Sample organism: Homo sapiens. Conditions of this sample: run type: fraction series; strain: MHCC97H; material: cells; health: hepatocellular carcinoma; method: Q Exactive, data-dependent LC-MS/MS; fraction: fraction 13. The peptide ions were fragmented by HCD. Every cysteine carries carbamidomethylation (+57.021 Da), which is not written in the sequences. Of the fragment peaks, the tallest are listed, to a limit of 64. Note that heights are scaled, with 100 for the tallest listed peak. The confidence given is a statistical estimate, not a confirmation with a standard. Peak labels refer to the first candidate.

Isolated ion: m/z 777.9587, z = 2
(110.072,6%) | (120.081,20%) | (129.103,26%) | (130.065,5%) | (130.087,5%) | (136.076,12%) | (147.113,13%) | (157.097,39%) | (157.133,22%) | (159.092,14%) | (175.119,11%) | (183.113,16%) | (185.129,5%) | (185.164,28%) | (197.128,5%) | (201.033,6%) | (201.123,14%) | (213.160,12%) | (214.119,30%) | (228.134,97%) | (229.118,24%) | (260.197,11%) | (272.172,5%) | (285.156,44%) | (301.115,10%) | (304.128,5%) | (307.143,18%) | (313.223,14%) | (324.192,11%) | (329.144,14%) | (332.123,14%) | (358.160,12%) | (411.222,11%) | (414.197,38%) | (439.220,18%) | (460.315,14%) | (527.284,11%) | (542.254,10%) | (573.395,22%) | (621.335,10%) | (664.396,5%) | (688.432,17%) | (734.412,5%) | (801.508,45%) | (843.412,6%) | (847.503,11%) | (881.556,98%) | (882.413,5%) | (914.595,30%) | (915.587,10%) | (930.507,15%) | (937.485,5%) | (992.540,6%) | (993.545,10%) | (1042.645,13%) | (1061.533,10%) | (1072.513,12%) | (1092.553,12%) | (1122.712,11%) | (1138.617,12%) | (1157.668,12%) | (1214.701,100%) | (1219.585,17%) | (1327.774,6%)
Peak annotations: 147.11 = y1, 260.20 = y2, 460.32 = y4, 573.40 = y5, 688.43 = y6, 801.51 = y7, 914.60 = y8, 1042.65 = y9, 1157.67 = y10, 1214.70 = y11, 1327.77 = y12, 664.40 = y12++, 157.10 = b2, 228.13 = b3, 130.09 = y1-NH3, 129.10 = a2, 301.12 = internal GDQ, 414.20 = internal IGDQ
Ranking:
1. GVAIGDQILDLSIIK (high, 99%)
Mods: none
Formula: C70H123N17O22
Precursor mass error: -0.0 ppm
Matched intensity: 43%
Bond coverage: 12 of 14
Protein match: Fumarylacetoacetase (FAH, P16930)
Location: 33-47
Organism: Homo sapiens
Precursor neutral mass: 1553.903 Da